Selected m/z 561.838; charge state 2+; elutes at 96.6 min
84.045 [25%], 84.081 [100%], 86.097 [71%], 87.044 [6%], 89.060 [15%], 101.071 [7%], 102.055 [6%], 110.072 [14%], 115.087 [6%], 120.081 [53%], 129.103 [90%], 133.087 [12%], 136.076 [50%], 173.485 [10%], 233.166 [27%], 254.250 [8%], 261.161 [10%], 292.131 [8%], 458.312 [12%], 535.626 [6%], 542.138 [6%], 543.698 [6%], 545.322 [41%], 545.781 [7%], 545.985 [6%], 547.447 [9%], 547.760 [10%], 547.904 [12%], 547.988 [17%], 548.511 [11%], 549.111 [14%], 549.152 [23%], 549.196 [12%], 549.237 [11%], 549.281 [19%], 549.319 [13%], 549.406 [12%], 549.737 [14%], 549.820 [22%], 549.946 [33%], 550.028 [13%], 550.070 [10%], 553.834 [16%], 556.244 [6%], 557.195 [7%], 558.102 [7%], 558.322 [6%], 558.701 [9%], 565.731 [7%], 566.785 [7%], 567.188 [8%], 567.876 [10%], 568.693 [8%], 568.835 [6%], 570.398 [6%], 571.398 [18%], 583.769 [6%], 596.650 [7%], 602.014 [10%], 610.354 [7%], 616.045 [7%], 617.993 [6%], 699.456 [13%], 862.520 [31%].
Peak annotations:
86.10 Imm-L/I
120.08 Imm-F
136.08 Imm-Y
862.52 y7
233.17 a2
84.05 Imm-Q-NH3
571.40 y5
699.46 y6
458.31 y4
261.16 b2
101.07 Imm-Q
Peptide call: FLYQILRGL (prob. 75%); FLYQLLRGL (prob. 25%)

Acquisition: The sample originates from Homo sapiens. Sample conditions: run type: fraction series; strain: SK-N-MC expressing HLA-A*02:01; material: cells; health: Ewing sarcoma; treatment: interferon gamma; dose: 100 IU/mL; time: 24 h; extract: HLA class I peptides (bb7.2 immunoprecipitation); fraction: 7. Take into account that no protease digestion was applied to these peptides. Acquired on Orbitrap Fusion with HCD.